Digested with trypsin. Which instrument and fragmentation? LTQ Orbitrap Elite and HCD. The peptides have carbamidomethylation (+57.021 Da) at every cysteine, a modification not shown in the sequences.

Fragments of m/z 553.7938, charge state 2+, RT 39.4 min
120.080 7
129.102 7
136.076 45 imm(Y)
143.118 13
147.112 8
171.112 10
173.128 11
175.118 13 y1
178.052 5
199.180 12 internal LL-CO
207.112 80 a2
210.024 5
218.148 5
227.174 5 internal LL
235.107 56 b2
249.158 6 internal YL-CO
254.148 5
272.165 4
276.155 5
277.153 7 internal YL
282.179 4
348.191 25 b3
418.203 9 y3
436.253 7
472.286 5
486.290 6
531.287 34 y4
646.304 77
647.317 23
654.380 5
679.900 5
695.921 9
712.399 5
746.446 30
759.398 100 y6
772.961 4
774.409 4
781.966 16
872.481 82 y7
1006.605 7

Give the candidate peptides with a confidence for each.
AYLLDLQDR
Confidence: firm